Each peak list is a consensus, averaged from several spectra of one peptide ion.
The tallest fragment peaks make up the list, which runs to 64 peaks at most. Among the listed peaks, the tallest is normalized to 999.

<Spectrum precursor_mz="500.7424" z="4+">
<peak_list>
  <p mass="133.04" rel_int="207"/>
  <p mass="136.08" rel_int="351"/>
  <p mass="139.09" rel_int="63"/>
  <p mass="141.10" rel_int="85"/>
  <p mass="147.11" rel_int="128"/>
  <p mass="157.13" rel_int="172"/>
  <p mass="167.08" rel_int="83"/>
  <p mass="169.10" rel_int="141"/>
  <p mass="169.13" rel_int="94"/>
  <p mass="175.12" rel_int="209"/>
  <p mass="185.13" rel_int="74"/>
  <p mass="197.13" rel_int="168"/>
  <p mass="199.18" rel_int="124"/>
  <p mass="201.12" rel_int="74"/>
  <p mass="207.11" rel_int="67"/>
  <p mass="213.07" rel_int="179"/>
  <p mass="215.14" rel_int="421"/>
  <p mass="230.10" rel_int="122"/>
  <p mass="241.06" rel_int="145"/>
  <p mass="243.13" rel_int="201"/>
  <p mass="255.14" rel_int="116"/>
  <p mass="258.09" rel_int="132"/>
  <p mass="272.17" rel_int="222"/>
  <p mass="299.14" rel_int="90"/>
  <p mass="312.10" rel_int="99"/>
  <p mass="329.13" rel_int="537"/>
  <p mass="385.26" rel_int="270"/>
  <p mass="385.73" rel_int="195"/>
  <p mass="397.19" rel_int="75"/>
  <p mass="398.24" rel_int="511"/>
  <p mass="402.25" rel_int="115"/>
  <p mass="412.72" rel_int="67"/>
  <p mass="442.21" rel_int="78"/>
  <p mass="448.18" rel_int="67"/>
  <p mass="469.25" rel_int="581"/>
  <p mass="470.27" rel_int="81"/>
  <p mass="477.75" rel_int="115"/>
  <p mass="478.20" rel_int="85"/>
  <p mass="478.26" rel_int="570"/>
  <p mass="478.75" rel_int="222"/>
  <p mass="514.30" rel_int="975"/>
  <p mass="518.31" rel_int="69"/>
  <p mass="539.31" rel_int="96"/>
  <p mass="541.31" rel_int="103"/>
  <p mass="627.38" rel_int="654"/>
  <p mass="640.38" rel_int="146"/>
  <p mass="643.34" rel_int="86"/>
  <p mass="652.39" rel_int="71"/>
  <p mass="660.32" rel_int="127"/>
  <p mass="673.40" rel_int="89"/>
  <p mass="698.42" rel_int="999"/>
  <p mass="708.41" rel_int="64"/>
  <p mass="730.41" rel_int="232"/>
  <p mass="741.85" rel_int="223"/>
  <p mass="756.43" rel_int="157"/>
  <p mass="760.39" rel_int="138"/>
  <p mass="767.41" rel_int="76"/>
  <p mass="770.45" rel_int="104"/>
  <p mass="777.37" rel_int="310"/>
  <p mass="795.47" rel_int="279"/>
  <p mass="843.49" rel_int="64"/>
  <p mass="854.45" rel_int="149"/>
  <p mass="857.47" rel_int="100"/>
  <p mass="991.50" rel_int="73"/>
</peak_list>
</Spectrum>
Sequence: IEIAYCGVC[Carbamidomethyl]HSDLHQVR
Probability: 60%
Competing matches: IEIAYCGVC[Carbamidomethyl]HSDIHQVR (30%)
Assignments under the best match: y(1) 175.12, y(3) 402.25, y(4) 539.31, y(5) 652.39, y(6) 767.41, y(7) 854.45, y(8) 991.50, b(2) 243.13, a(2) 215.14, imm. C(cam) 133.04, imm. Y 136.08

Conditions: Taxon: Escherichia coli. The fragments were produced by HCD.